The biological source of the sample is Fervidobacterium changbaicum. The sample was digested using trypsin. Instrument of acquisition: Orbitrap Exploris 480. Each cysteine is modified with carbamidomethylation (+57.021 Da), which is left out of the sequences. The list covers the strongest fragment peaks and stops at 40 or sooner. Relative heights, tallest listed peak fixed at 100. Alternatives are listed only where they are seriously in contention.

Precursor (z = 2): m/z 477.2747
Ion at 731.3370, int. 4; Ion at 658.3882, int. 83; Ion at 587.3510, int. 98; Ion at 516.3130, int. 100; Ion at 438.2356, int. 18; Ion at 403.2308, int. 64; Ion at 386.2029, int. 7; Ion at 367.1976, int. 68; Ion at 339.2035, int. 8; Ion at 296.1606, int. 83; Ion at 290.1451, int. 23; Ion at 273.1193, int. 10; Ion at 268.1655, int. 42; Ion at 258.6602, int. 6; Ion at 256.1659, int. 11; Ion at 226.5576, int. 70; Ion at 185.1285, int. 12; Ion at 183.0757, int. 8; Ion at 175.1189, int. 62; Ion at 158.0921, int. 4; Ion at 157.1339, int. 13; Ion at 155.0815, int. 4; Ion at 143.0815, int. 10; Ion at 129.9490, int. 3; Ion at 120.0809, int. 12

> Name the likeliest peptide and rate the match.
1. (pyro)-QAIAALIDR 99%

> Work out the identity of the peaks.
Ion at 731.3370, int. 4 unknown; Ion at 658.3882, int. 83 y6; Ion at 587.3510, int. 98 y5; Ion at 516.3130, int. 100 y4; Ion at 438.2356, int. 18 b5; Ion at 403.2308, int. 64 y3; Ion at 386.2029, int. 7 y3-NH3; Ion at 367.1976, int. 68 b4; Ion at 339.2035, int. 8 a4; Ion at 296.1606, int. 83 b3; Ion at 290.1451, int. 23 y2; Ion at 273.1193, int. 10 y2-NH3; Ion at 268.1655, int. 42 a3; Ion at 258.6602, int. 6 y4²⁺; Ion at 256.1659, int. 11 int AIA; Ion at 226.5576, int. 70 unknown; Ion at 185.1285, int. 12 int AI; Ion at 183.0757, int. 8 b2; Ion at 175.1189, int. 62 y1; Ion at 158.0921, int. 4 y1-NH3; Ion at 157.1339, int. 13 int AI-CO; Ion at 155.0815, int. 4 a2; Ion at 143.0815, int. 10 int AA; Ion at 129.9490, int. 3 unknown; Ion at 120.0809, int. 12 unknown

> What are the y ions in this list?
y1, y2, y3, y4, y5 and y6.